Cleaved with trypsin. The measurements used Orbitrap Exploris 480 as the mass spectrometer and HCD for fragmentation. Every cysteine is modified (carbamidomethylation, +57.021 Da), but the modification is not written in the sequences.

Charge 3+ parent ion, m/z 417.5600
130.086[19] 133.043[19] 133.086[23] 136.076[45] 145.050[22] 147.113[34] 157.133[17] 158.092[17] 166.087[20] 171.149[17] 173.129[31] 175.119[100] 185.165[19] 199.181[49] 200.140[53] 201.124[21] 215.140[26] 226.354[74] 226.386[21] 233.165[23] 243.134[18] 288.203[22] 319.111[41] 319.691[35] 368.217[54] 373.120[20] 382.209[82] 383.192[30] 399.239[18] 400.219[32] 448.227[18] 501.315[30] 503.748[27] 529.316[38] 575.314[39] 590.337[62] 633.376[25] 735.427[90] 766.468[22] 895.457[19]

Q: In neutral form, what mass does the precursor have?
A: Evaluating 3 × (m/z − 1.00728) gives 1249.658 Da.

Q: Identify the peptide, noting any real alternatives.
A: LLECPHLNVR
Probability: 99%
Also possible: none found

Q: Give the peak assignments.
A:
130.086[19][n/a] 133.043[19][imm C(cam)] 133.086[23][n/a] 136.076[45][n/a] 145.050[22][n/a] 147.113[34][n/a] 157.133[17][n/a] 158.092[17][y1-NH3] 166.087[20][n/a] 171.149[17][n/a] 173.129[31][n/a] 175.119[100][y1] 185.165[19][n/a] 199.181[49][a2] 200.140[53][n/a] 201.124[21][n/a] 215.140[26][n/a] 226.354[74][n/a] 226.386[21][n/a] 233.165[23][n/a] 243.134[18][n/a] 288.203[22][n/a] 319.111[41][n/a] 319.691[35][y5^2] 368.217[54][y6^2] 373.120[20][n/a] 382.209[82][n/a] 383.192[30][n/a] 399.239[18][n/a] 400.219[32][n/a] 448.227[18][n/a] 501.315[30][y4] 503.748[27][y8-H2O^2] 529.316[38][n/a] 575.314[39][n/a] 590.337[62][n/a] 633.376[25][n/a] 735.427[90][y6] 766.468[22][n/a] 895.457[19][y7]

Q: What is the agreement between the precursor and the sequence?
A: -1.6 ppm, based on a calculated m/z of 417.5607.

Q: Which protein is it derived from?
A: Importin-4 (IPO4, Q8TEX9), residues 705 to 714.

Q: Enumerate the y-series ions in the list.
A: y1, y4, y5, y6 and y7.

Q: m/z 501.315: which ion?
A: m/z 501.315 = y4; the last 4 residues (LNVR), charge 1+.